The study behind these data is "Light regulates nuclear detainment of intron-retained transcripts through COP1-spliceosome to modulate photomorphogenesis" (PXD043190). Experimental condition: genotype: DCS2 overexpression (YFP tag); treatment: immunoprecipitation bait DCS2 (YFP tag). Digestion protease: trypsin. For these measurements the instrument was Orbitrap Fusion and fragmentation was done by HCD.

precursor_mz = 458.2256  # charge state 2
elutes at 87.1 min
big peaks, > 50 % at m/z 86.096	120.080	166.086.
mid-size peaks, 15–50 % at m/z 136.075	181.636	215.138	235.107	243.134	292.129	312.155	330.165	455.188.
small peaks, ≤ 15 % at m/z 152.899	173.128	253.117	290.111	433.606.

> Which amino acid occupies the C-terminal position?
Phenylalanine, symbol F.

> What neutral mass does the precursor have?
It comes to 914.437 Da, via (m/z − 1.00728) × 2.

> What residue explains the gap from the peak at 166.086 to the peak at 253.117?
The gap comes to 87.031. The residue that fits is serine (S), residue mass 87.032.

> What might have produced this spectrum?
LESIYGSF [highly likely]

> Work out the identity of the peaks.
86.10 = L/I immonium | 120.08 = F immonium | 136.08 = Y immonium | 166.09 = y1 | 215.14 = a2 | 235.11 = y2-H2O | 243.13 = b2 | 253.12 = y2 | 292.13 = y3-H2O | 312.16 = b3-H2O | 330.17 = b3 | 455.19 = y4-H2O

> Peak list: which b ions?
b2 and b3.